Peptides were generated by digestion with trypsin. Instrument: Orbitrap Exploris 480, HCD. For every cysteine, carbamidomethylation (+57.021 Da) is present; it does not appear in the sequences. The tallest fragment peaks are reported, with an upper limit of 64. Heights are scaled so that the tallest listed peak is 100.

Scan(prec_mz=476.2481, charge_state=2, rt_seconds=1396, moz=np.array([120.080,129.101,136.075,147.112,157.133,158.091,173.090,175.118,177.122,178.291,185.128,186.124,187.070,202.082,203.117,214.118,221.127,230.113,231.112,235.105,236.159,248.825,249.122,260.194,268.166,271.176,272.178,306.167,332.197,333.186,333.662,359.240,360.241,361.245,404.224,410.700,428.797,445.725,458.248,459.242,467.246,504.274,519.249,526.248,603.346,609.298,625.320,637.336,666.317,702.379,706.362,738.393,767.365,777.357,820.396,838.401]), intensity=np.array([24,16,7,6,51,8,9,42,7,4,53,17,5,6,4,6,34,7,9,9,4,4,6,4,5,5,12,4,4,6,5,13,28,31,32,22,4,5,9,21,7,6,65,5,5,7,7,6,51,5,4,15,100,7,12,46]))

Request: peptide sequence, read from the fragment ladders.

Precursor at m/z 476.2481 and 2+, hence neutral mass 950.482 Da.

y series, read from the C-terminus, starting from water plus a proton (19.018):
y1 175.118: +156.100 = R
y3 333.186: +158.068 = a gap (could be A + S, or G + T, in either order)
y4 404.224: +71.038 = A
y5 519.249: +115.025 = D
y6 666.317: +147.068 = F
y7 767.365: +101.048 = T
y8 838.401: +71.036 = A
Interval from the last y ion to the full peptide (MH+): 113.09 = L/I

That gives LATFDA[158.068 Da]R; these steps do not settle the rest. I and L are not distinguished.

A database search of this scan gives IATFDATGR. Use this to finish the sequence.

158.068 Da is TG, whose residues add up to 158.069.
Whole peptide: calculated 950.482 Da, measured 950.482.

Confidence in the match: confident
Assigned peaks: F immonium = 120.080; a2 = 157.133; y1-NH3 = 158.091; internal AT = 173.090; y1 = 175.118; b2 = 185.128; internal DA = 187.070; internal TF-CO = 221.127; internal ATG = 230.113; internal TF-H2O = 231.112; internal TF = 249.122; b3-H2O = 268.166; y3 = 333.186; y6 2+ = 333.662; y4 = 404.224; y8-H2O 2+ = 410.700; y5 = 519.249; y6 = 666.317; y7 = 767.365; y8-H2O = 820.396; y8 = 838.401